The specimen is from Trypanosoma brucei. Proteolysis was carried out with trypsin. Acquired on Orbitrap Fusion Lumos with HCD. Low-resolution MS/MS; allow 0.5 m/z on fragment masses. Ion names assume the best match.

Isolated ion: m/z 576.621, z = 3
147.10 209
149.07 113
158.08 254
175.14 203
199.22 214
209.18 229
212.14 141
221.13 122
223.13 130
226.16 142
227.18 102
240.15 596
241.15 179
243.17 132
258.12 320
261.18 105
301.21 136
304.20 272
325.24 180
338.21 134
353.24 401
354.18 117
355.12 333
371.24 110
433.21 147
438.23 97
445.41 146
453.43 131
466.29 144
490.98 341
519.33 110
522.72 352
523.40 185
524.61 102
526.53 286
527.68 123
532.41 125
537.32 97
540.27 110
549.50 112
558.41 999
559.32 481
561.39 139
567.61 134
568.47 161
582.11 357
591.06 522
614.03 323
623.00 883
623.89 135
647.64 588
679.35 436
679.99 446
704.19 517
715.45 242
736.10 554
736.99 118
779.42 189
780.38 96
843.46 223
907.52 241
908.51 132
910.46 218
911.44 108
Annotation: y1 at 175.14 | y2 at 304.20 | y3 at 433.21 | y4 at 561.39 | y6 at 779.42 | y7 at 907.52 | y8²⁺ at 522.72 | y9²⁺ at 558.41 | y10²⁺ at 623.00 | y11²⁺ at 679.35 | y12²⁺ at 736.10 | y12³⁺ at 490.98 | b2 at 258.12 | b3 at 371.24 | y1-NH3 at 158.08 | b2-H2O at 240.15 | b3-H2O at 353.24 | b4-H2O or b8-H2O²⁺ at 466.29 | b3-H2O iso1 at 354.18 | y6 iso1 at 780.38 | y7 iso1 at 908.51
Best candidate: EQLIEAHQAM(ox)KEER
Certainty: 0.99
Modified residues: oxidation on M10; Elemental formula: C71H118N22O26S; Calculated mass: 1726.8308 Da; Protein match: Trichohyalin (Tb07.13M20.220, Q57YC0); Position in protein: 279-292; Measured neutral mass: 1726.841 Da